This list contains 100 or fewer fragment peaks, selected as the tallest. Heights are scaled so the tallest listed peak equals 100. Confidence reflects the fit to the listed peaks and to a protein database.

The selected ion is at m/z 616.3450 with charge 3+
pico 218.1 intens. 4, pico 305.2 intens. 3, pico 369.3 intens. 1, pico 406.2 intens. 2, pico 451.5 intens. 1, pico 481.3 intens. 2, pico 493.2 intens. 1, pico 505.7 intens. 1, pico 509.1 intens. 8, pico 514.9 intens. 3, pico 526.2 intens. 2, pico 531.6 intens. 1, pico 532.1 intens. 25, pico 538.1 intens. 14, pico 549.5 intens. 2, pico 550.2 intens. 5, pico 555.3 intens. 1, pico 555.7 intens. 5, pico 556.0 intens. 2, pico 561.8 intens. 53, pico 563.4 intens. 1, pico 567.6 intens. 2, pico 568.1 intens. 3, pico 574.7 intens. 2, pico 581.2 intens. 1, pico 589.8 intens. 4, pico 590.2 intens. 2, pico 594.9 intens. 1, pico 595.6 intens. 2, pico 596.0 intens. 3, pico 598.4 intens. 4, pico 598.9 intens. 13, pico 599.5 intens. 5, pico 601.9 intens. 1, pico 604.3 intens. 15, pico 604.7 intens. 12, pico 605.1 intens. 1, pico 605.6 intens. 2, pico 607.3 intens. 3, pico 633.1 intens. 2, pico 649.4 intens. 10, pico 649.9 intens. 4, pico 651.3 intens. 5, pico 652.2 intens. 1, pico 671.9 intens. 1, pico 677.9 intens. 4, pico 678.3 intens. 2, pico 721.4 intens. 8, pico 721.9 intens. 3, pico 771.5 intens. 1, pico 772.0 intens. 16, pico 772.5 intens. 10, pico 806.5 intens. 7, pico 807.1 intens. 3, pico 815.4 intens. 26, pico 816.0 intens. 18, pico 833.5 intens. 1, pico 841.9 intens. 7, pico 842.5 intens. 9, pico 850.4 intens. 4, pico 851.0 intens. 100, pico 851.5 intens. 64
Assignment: [TMTpro]-K[TMTpro]LC[Carbamidomethyl]SVTGSTSAQ
Certainty: very high, 99%
PTMs: a TMTpro tag on the N-terminus, a TMTpro tag on K1 and carbamidomethylation on C3; Formula: C65[13C]14H137N17[15N]4O26S; Precursor neutral mass: 1846.013 Da
Ions assigned:
218.1: y2
305.2: y3
406.2: y4
549.5: b4²⁺
550.2: y6
598.9: b5²⁺
649.4: b6²⁺
651.3: y7
652.2: y7 isotope
677.9: b7²⁺
721.4: b8²⁺
772.0: b9²⁺
815.4: b10²⁺
842.5: b11-NH3²⁺ or b11-H2O²⁺
851.0: b11²⁺

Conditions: This sample is of Streptomyces formicae origin. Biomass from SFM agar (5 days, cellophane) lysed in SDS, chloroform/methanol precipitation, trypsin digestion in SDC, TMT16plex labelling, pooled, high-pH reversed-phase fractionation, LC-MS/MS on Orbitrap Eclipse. Experimental condition: material: whole-cell biomass; medium: SFM agar; time: 5 days growth. Digestion of the proteins employed trypsin. MS instrument: Orbitrap Eclipse | fragmentation: CID. MS2 resolution: low (0.5 m/z tolerance).